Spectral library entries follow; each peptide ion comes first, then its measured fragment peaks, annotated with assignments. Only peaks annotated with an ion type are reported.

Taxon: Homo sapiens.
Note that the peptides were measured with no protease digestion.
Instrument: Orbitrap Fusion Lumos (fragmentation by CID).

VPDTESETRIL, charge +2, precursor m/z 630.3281
    213.087, 8 [int(PD)]
    245.185, 3 [y2]
    312.154, 5 [b3]
    314.134, 3 [int(PDT)]
    401.284, 4 [y3]
    413.204, 3 [b4]
    443.177, 4 [int(PDTE)]
    465.746, 3 [y8-H2O(2+)]
    502.335, 35 [y4]
    508.237, 30 [b9(2+)]
    524.230, 3 [b5-H2O]
    542.244, 14 [b5]
    564.779, 48 [b10(2+)]
    571.787, 35 [y10-H2O(2+)]
    580.793, 100 [y10(2+)]
    718.409, 51 [y6]
    740.309, 3 [b7-H2O]
    758.319, 12 [b7]
    847.450, 26 [y7]
    948.499, 25 [y8]
    1015.468, 14 [b9]
    1045.516, 4 [y9-H2O]
    1063.524, 28 [y9]
    1160.578, 4 [y10]
Certainty: very strong

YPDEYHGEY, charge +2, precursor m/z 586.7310
    182.081, 4 [y1]
    187.070, 2 [int(GE)]
    213.086, 2 [int(PD)]
    233.128, 8 [a2]
    261.123, 6 [b2]
    293.112, 5 [y2-H2O]
    342.128, 2 [int(PDE)]
    350.135, 3 [y3-H2O]
    368.144, 3 [y3]
    376.150, 5 [b3]
    403.162, 3 [b6(2+)]
    431.671, 3 [b7(2+)]
    496.193, 96 [b8(2+)]
    505.198, 100 [b4]
    642.252, 3 [int(PDEYH)]
    650.251, 2 [b5-H2O]
    777.319, 2 [a6]
    779.301, 3 [y6-H2O]
    797.311, 8 [y6]
    805.314, 30 [b6]
    862.335, 8 [b7]
    894.327, 5 [y7-H2O]
    912.336, 42 [y7]
    973.369, 2 [b8-H2O]
    991.379, 18 [b8]
    1009.389, 29 [y8]
Certainty: very strong